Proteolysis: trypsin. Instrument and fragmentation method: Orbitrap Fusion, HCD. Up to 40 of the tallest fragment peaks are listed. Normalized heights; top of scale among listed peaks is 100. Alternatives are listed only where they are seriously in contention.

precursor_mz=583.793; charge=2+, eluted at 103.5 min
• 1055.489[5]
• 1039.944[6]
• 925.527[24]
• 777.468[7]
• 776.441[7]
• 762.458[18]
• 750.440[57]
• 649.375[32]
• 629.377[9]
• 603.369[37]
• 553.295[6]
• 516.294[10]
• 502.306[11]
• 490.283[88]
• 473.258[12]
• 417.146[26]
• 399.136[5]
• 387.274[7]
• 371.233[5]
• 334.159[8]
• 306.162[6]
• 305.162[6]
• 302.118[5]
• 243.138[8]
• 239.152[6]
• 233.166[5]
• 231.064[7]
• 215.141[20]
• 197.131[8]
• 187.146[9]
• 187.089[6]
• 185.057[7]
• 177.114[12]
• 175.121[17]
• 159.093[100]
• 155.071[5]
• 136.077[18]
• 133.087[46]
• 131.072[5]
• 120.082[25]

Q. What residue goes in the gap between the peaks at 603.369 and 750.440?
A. With a residue mass of 147.068, phenylalanine (F) matches the gap of 147.071.

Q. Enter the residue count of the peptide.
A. Its length is 9 residues.

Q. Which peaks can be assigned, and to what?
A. 120.082 = imm. F | 159.093 = imm. W | 175.121 = y1 | 231.064 = b2 | 302.118 = DW internal | 305.162 = y2-NH3 | 306.162 = WF-CO internal | 334.159 = WF internal | 399.136 = b3-H2O | 417.146 = b3 | 473.258 = y4-NH3 | 490.283 = y4 | 603.369 = y5 | 750.440 = y6

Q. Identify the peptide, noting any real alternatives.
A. {"DDWFLPAFR": "99%"}

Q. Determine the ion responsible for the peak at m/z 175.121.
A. The peak at m/z 175.121 belongs to y1, i.e. the last residue (R), charge 1+.

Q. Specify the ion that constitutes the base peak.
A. The peak at m/z 159.093 belongs to imm. W, i.e. the immonium ion of tryptophan.

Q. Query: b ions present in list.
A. b2 and b3.